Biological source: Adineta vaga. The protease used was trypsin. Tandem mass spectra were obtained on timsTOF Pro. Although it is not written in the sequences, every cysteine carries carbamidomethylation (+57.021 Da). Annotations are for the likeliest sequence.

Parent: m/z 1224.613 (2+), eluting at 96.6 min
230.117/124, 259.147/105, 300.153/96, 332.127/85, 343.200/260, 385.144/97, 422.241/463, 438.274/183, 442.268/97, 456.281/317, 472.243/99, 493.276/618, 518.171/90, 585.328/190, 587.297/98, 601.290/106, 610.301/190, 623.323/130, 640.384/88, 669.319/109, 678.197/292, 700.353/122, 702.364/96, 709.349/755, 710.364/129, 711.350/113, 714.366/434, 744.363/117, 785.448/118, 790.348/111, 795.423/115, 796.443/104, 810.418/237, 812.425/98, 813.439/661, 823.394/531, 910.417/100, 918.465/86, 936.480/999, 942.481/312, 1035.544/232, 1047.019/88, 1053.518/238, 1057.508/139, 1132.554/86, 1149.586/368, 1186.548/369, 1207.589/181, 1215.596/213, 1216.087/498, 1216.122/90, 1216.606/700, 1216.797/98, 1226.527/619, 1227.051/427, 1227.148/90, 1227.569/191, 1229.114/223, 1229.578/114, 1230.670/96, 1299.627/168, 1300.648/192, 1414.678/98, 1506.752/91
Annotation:
  230.117 b3
  343.200 b4
  422.241 y3
  438.274 b5-18
  456.281 b5
  493.276 y4
  585.328 b6
  623.323 y11-17^2
  709.349 y6
  714.366 b7
  795.423 b8-18
  813.439 b8
  823.394 y7
  918.465 y8-18
  936.480 y8
  942.481 b9
  1035.544 y9
  1053.518 y18^2
  1057.508 b10
  1132.554 y10-17
  1149.586 y10
  1186.548 b11
  1215.596 precursor-18^2
  1216.087 precursor-17^2
  1299.627 b12
  1506.752 y13
Assignment: TGAILEEVEDEINVINSEAFQK
How sure: 0.99
Lower-ranked matches: none in contention
Molecular formula: C106H170N26O40
Calculated monoisotopic mass: 2447.2068 Da
Bond coverage: 16 of 21
Observed mass: 2447.211 Da